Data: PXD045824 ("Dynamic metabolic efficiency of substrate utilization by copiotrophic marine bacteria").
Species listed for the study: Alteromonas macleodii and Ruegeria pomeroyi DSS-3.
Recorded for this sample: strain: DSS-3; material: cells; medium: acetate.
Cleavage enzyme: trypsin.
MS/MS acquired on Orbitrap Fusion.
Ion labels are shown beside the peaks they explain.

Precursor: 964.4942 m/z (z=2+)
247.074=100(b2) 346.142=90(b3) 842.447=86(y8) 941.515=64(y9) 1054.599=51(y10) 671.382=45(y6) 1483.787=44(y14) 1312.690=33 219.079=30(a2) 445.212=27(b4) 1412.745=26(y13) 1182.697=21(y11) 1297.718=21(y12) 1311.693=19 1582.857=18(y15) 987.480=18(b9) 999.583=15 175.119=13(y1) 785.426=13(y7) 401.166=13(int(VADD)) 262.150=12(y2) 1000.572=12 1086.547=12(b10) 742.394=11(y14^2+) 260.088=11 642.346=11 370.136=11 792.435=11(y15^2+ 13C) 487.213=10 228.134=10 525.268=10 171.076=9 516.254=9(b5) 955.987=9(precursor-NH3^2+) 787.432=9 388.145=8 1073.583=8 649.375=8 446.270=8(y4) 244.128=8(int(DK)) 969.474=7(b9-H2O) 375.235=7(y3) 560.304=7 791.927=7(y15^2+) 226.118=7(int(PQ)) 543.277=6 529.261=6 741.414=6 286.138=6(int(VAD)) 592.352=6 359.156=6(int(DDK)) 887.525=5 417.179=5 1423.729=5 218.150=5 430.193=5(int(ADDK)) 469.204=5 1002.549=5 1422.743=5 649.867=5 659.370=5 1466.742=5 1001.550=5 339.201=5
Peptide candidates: {"DMVVADDKLVGNPQALSR": "almost certain, 99%"}
PTMs: none; Molecular formula: C81H138N24O28S; Intensity explained: 74%; Protein match: Transcriptional regulator, GntR family (SPO1375, Q5LTN8); Measured neutral mass: 1926.974 Da; Residues whose order the peaks leave open: D1-M2, P13-Q14
Further peaks fit a co-eluting peptide: GASGDVQPDVNVQVNLDAK (2+, m/z 963.48): y2 218.150, b5 388.145, b6 487.213, y5 560.304, y6 659.370, y7 787.432, y12 1311.693